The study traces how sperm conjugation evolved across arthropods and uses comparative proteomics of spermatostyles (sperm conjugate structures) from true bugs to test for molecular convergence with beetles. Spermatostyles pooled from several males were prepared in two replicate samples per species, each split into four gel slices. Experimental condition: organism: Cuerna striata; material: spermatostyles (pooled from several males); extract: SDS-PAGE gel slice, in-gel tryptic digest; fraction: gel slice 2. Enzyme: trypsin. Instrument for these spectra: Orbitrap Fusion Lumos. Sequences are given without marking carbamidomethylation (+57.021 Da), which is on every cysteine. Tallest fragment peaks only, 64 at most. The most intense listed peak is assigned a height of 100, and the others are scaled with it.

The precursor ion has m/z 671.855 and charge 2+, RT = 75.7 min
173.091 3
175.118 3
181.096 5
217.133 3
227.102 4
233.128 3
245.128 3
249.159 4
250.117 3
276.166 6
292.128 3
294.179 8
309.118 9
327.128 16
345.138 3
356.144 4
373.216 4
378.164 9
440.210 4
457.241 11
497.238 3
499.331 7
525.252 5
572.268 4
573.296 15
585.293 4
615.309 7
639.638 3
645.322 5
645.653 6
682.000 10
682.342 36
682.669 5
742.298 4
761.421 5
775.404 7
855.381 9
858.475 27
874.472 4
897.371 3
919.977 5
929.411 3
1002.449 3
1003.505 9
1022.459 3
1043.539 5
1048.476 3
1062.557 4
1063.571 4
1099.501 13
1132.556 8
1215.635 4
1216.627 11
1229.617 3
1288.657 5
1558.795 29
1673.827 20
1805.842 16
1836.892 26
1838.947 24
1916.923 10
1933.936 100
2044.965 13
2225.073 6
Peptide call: LPEEVMLEVQR
Certainty: very likely
Chemical formula: C58H99N15O19S
Bond coverage: 6 of 10
Stretches of unproven order: M6-Q10
Fragment ions:
y1 175.118
y6 775.404
y7 874.472
y8 1003.505
y9 1132.556
y10 1229.617
y10^2 615.309
Probable second peptide in the scan: ESQLYQPYDNRPEGFPFDRPVK (4+), giving b3 345.138, y4 499.331, y6 761.421, y7 858.475, y9 1062.557, y11 1288.657, y13 1558.795, y14 1673.827, y15 1836.892, y16 1933.936